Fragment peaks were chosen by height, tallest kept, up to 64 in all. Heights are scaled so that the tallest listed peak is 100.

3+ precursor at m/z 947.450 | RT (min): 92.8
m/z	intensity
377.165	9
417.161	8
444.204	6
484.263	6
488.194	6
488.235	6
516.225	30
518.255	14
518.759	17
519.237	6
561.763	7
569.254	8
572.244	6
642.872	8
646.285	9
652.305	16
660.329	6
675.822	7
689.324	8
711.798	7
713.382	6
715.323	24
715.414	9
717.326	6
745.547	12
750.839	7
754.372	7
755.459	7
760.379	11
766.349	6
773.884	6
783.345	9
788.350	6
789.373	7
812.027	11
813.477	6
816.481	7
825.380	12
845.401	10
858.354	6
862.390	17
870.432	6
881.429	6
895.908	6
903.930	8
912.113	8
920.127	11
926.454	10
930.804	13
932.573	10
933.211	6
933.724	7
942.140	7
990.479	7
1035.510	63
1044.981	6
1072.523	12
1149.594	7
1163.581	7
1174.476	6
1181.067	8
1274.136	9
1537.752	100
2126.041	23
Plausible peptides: {"SDVDVAQFQNQAPEYLPLSEEFWK": "90%"}
PTMs: none; Matched intensity: 47%
Interpreted peaks: b4 (417.161), a5 (488.235), b5 (516.225), y8(2+) (518.255), y8(2+) iso1 (518.759), b6-H2O (569.254), internal-PEYLPL (713.382), b7 (715.323), y12-H2O(2+) (760.379), y6 (825.380), b8 (862.390), y8 (1035.510), y12 (1537.752), y17 (2126.041)

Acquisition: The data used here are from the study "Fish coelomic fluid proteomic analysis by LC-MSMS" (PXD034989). For digestion, trypsin was used. The data come from timsTOF Pro.